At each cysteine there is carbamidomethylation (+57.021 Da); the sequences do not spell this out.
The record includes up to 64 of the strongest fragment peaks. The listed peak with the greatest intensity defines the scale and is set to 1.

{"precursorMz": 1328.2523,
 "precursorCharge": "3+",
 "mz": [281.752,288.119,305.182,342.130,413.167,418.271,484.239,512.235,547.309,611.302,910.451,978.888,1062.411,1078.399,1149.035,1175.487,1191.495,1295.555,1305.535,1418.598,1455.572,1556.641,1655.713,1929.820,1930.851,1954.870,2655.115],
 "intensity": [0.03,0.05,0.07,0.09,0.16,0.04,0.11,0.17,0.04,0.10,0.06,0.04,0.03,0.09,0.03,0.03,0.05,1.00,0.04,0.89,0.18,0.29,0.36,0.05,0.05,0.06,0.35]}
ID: KECQECGADINIPEDAVVGEIVTCPDCGGDFEIASK (fairly high)
Precursor error: -0.7 ppm; Intensity explained: 83%; Bond coverage: 13 of 35; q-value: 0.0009; From protein: Putative lysine biosynthesis protein LysW (NVIE_016510, A0A060HH68); Protein positions: 3-38; Taxon: Nitrososphaera viennensis; Residues the ladder does not order: K1-D9, P13-V17, G19-I21, P25-F31, A34-K36
Annotation:
1295.555  y12
1418.598  b12
1655.713  y15
1556.641  y14
1455.572  y13
512.235  PEDAV internal
413.167  PEDA internal
611.302  PEDAVV internal
342.130  PED internal
1078.399  b9
305.182  y3
1954.870  y18
1929.820  b17
1191.495  b10
418.271  y4
1305.535  b11
547.309  y5

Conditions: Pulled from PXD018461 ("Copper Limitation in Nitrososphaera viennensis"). The origin of the sample is Nitrososphaera viennensis EN76. Conditions of this sample: strain: EN76; material: cells; treatment: copper limitation (TETA chelator); time: 13 days; extract: TRIzol protein extract. Enzyme used for proteolysis: trypsin. The spectra were recorded on Q Exactive Plus. Charge deconvolution was applied to those fragments whose charge was readable.